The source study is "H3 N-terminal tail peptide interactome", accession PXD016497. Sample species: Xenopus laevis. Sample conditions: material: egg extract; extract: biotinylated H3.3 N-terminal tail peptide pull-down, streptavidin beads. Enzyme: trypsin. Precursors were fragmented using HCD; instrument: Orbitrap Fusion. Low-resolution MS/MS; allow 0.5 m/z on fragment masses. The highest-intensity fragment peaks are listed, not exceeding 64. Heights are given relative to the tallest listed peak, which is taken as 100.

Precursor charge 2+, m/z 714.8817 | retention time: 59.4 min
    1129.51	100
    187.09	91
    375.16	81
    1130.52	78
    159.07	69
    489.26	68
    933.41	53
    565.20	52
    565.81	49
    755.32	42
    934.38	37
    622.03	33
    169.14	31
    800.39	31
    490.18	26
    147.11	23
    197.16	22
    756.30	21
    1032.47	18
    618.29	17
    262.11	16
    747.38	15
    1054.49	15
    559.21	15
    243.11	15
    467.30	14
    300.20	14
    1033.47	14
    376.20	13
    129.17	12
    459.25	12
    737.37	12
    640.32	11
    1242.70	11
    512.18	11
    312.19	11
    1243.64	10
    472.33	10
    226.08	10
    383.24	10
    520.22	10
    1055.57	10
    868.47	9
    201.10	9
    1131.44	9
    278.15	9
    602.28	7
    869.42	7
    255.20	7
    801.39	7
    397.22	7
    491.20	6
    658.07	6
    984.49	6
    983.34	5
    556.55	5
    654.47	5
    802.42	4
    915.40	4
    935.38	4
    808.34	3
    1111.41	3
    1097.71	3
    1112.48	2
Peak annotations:
147.11 → y1
278.15 → y2
375.16 → y3
490.18 → y4
618.29 → y5
747.38 → y6
933.41 → y7
467.30 → y7++
1032.47 → y8
1129.51 → y9
565.20 → y9++
1242.70 → y10
622.03 → y10++
187.09 → b2
300.20 → b3
397.22 → b4
1054.49 → b9
915.40 → y7-H2O
1111.41 → y9-H2O
169.14 → b2-H2O
654.47 → a6
376.20 → y3 M+1
491.20 → y4 M+1
934.38 → y7 M+1
1033.47 → y8 M+1
1055.57 → b9 M+1
1130.52 → y9 M+1
1243.64 → y10 M+1
Best candidate: SVLPVWEKDPMK (confidence 99%)
Mods: none
Molecular formula: C66H105N15O18S
Theoretical neutral mass: 1427.7483 Da
Precursor error: +0.4 ppm
Cleavages seen: 10 of 11
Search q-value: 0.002
Order not fixed by the main ion series: S1-V2